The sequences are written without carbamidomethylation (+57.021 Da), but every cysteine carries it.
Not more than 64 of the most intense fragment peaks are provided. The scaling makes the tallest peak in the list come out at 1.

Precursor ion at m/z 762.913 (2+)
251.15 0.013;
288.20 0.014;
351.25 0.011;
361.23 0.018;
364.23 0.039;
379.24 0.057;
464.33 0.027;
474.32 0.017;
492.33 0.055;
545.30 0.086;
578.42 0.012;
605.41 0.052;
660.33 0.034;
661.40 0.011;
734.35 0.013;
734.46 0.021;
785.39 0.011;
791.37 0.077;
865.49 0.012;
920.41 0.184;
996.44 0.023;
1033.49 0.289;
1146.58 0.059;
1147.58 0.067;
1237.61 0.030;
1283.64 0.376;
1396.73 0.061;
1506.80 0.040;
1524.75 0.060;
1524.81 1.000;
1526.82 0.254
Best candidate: KLHILEMDQEIR
Probability: 99%
Bond coverage: 9 of 11
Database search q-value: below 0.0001
Observed mass: 1523.811 Da
Order not fixed by the main ion series: Q9-E10, I11-R12
Annotated peaks:
* 1524.81 = p
* 1283.64 = y10
* 1033.49 = y8
* 920.41 = y7
* 545.30 = y4
* 791.37 = y6
* 1147.58 = y9 13C
* 1396.73 = y11
* 1146.58 = y9
* 379.24 = b3
* 492.33 = b4
* 605.41 = b5
* 364.23 = int LHI
* 660.33 = y5
* 1237.61 = b10
* 464.33 = a4
* 734.46 = b6
* 474.32 = b4-H2O
* 288.20 = y2
* 251.15 = int LH
* 865.49 = b7
* 351.25 = a3

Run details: The sample was digested using trypsin. Acquired on timsTOF Pro.